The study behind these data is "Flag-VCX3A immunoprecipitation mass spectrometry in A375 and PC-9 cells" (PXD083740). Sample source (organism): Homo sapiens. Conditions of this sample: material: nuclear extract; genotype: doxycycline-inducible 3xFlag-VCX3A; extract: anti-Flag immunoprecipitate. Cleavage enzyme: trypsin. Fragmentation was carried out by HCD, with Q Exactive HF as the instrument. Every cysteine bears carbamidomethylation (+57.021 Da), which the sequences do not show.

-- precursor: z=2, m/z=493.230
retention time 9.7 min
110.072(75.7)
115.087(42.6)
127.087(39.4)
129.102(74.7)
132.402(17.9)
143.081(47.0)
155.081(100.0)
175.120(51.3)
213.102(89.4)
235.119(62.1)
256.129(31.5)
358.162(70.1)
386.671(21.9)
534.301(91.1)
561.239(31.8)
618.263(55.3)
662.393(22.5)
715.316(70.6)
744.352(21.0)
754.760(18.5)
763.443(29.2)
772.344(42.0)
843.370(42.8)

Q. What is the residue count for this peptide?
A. It contains 10 residues.

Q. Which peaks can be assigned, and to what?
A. 175.120 [y_1 +R]; 561.239 [y_4 +PCE]; 618.263 [y_5 +G]; 715.316 [y_6 +P]; 358.162 [y_6^2]; 772.344 [y_7 +G]; 386.671 [y_7^2]; 843.370 [y_8 +A]; 143.081 [b_2 +AA]; 115.087 [a_2]; 127.087 [int. GP-CO]; 155.081 [int. GP]

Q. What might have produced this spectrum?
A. AAAGPGPCER, probability 0.99

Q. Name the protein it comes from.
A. Sequestosome-1 (SQSTM1, Q13501), residues 37 to 46.